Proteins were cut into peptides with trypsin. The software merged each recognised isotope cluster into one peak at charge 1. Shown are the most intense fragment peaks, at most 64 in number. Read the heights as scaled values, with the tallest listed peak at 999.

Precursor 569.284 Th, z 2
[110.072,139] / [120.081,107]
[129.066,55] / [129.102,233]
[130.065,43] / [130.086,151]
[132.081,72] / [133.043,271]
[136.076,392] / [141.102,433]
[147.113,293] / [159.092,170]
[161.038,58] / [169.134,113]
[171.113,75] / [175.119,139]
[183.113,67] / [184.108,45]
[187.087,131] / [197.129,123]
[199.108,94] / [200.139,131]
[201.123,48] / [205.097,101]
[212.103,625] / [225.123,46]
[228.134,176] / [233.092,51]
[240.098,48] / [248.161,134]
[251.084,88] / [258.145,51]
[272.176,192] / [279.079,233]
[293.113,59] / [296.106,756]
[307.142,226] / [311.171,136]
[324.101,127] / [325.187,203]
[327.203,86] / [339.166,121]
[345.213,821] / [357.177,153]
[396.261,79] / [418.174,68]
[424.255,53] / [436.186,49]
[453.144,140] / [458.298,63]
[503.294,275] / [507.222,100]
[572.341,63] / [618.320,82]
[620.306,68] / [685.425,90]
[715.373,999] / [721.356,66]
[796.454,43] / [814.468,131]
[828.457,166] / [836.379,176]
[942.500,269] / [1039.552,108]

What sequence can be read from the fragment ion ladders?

For precursor m/z 569.284 and charge 2+: neutral mass 1136.553 Da.

Reading the y ions from the C-terminus, with water plus a proton (19.018) as the start:
y1 147.113: +128.095 = K
y2 248.161: +101.048 = T
y3 345.213: +97.052 = P
y4 458.298: +113.085 = L/I
y5 572.341: +114.043 = N
y6 685.425: +113.084 = L/I
y7 814.468: +129.043 = E
How far from the last y ion to MH+? 323.09 = a gap, perhaps C(+57.02) + Y

b series, read from the N-terminus, beginning at a proton (1.007):
b2 324.101: +323.094 = a gap, perhaps C(+57.02) + Y
b3 453.144: +129.043 = E

Together the steps give [gap 323.094]ELNLPTK, with each open stretch written as its mass. Leu and Ile weigh the same, so both are written L.

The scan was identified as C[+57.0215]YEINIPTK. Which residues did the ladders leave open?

The gap of 323.094 is C[+57.0215]Y, calculated 323.094.
Calculated mass 1136.554 Da; observed 1136.553 Da.

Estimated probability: 0.99
Fragment matches:
345.213: y3
296.106: a2
136.076: imm(Y)
147.113: y1
133.043: a1
129.102: y1-H2O
325.187: int(NIP)
357.177: int(EIN)
130.086: y1-NH3
453.144: b3
248.161: y2
814.468: y7
324.101: b2
339.166: int(EIN-H2O)
685.425: y6
327.203: y3-H2O
458.298: y4
572.341: y5
796.454: y7-H2O